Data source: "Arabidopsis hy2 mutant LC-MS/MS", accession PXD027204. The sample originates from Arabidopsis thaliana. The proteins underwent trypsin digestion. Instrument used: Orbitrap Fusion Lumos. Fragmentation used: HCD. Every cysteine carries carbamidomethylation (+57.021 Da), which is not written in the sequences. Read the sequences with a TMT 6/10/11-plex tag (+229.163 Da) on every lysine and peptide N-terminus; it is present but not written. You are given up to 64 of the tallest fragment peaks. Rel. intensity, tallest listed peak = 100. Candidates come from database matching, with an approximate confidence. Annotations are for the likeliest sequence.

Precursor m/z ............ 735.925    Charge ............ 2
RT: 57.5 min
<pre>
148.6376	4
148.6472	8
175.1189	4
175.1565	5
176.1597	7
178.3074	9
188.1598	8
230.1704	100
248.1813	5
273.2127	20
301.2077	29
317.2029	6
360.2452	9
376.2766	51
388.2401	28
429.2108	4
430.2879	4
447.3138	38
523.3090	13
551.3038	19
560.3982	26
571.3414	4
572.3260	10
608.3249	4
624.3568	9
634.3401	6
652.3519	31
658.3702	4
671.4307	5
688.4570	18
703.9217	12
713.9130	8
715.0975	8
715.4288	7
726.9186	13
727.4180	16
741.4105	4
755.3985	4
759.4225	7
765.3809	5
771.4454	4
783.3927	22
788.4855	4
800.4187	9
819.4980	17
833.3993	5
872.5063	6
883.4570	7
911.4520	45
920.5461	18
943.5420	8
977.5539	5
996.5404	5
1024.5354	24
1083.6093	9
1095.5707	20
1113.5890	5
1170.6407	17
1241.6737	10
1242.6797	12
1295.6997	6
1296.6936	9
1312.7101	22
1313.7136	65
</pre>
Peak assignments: 230.1704 whole tag | 273.2127 a1 | 301.2077 b1 | 360.2452 a2 | 376.2766 y1 | 388.2401 b2 | 430.2879 y2-NH3 | 447.3138 y2 | 523.3090 a3 | 551.3038 b3 | 560.3982 y3 | 624.3568 a4 | 634.3401 b4-H2O | 652.3519 b4 | 671.4307 y4-NH3 | 688.4570 y4 | 726.9186 precursor-H2O++ | 727.4180 precursor-NH3++ | 755.3985 a5 | 765.3809 b5-H2O | 783.3927 b5 | 819.4980 y5 | 883.4570 a6 | 911.4520 b6 | 920.5461 y6 | 996.5404 a7 | 1024.5354 b7 | 1083.6093 y7 | 1095.5707 b8 | 1170.6407 y8
Best match: ASYTMQLAK
Confidence: 99%
Could also be: n/a
Modifications: only the fixed ones | Elemental formula: C60[13C]8H113N13[15N]2O18S | Theoretical neutral mass: 1469.8318 Da | Intensity explained: 68% | Cleavages seen: 8 of 8 | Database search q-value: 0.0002 | Stretches of unproven order: none